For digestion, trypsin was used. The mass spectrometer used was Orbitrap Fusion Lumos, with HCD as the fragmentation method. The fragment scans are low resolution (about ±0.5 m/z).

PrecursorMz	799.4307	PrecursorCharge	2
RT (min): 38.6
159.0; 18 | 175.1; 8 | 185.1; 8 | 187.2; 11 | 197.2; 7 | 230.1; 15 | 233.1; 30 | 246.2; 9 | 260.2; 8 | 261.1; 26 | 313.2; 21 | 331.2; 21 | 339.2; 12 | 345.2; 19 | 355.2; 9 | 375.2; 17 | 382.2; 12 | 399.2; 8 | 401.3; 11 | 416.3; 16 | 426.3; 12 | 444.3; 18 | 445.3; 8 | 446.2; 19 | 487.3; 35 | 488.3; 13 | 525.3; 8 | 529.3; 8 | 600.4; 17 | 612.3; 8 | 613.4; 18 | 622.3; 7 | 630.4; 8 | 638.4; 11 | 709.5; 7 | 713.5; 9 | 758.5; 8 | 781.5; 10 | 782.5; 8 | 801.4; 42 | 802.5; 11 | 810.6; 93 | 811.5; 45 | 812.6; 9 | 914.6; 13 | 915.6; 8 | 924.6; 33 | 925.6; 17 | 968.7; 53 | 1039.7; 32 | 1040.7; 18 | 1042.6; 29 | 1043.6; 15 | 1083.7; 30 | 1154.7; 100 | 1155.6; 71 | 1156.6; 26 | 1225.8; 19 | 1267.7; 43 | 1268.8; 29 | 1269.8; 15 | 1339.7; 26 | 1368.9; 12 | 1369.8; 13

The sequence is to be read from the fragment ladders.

Precursor (2+) at m/z 799.4307: neutral mass 1596.847 Da.

Reading the y ions from the C-terminus, with water plus a proton (19.018) as the start:
y1 175.1: +156.1 = R
y2 246.2: +71.1 = A
y3 345.2: +99.0 = V
y4 416.3: +71.1 = A
y5 487.3: +71.0 = A
y6 600.4: +113.1 = L/I
y7 713.5: +113.1 = L/I
y8 810.6: +97.1 = P
y9 924.6: +114.0 = N
y10 1039.7: +115.1 = D
y11 1154.7: +115.0 = D
y12 1267.7: +113.0 = L/I
y13 1368.9: +101.2 = T
MH+ minus the last y ion: 229.0 = perhaps D + N, or K/Q + T (order unknown)

b series, N-terminal end first, starting from the mass of a proton (1.007):
b2 159.0: +158.0 = perhaps A + S, or G + T (order unknown)
b3 230.1: +71.1 = A
b4 331.2: +101.1 = T
b5 444.3: +113.1 = L/I

Combined: {158.0}ATLDDNPLLAAVAR. These steps give only the mass of each gap. Each L may be isoleucine.

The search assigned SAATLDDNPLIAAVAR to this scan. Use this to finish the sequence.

158.0 Da is SA, whose residues add up to 158.069.
Calculated mass 1596.847 Da; observed 1596.847 Da.

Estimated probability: 99%
Peak annotations: b2 (159.0), y1 (175.1), b3 (230.1), y2 (246.2), b4-18 (313.2), b4 (331.2), y3 (345.2), y4-17 (399.2), y4 (416.3), b5-18 (426.3), b5 (444.3), y5 (487.3), y5 M+1 (488.3), y6 (600.4), y7 (713.5), y8 (810.6), y8 M+1 (811.5), y9 (924.6), y9 M+1 (925.6), y10 (1039.7), y10 M+1 (1040.7), a11 (1083.7), y11 (1154.7), y11 M+1 (1155.6), y12 (1267.7), y12 M+1 (1268.8), y13 (1368.9), y13 M+1 (1369.8)